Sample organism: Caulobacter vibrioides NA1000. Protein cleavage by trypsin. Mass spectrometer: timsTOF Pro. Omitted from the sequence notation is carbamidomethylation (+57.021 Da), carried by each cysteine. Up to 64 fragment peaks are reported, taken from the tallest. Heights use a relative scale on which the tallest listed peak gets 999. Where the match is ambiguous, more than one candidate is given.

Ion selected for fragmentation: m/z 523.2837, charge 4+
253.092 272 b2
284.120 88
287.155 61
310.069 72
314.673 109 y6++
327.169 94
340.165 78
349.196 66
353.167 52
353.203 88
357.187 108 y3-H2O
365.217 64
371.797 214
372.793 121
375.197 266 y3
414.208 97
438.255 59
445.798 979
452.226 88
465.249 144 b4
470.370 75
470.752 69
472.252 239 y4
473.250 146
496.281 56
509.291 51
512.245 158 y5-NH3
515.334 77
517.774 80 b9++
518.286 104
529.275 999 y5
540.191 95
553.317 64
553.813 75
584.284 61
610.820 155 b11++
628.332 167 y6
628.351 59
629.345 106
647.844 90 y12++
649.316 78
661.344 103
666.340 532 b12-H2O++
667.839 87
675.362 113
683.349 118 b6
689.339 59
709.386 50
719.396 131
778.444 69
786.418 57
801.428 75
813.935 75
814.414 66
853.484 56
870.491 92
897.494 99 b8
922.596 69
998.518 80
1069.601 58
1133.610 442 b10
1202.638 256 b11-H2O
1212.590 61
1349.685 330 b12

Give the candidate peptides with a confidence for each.
HDVIAFLTHVSEIVGPEAR, probability 99%

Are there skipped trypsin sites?
No.